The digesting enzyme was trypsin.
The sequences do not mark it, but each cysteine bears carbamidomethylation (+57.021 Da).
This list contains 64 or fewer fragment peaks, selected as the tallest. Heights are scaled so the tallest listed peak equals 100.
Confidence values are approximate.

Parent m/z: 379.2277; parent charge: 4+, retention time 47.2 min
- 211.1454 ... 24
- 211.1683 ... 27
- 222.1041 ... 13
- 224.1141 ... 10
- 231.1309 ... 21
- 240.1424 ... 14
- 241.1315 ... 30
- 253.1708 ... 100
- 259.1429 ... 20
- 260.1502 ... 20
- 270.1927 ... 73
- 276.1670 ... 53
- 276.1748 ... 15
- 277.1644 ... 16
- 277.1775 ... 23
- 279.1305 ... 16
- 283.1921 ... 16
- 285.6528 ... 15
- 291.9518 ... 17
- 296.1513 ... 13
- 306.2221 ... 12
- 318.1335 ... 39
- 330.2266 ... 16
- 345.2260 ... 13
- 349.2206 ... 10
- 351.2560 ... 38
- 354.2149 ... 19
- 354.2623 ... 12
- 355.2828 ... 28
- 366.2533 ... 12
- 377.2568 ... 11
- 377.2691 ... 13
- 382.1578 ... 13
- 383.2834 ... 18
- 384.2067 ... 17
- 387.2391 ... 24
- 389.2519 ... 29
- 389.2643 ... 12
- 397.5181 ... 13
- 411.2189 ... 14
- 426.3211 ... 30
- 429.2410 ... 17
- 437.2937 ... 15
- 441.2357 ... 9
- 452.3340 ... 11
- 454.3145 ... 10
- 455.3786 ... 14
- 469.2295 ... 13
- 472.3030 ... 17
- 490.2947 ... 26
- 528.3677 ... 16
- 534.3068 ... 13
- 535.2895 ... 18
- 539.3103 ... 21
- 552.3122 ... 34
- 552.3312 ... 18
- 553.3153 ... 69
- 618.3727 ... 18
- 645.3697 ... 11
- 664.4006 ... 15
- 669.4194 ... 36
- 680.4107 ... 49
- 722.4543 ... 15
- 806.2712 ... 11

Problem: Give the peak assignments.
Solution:
y2 276.1670
y3 389.2519
y4 552.3122
y5 680.4107
b2 270.1927
b4 454.3145
y2-NH3 259.1429
y4-H2O 534.3068
y4-NH3 535.2895
b3-NH3 366.2533
a3 355.2828
a4 426.3211

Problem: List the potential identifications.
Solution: LRLAGWHKYLTR 0.99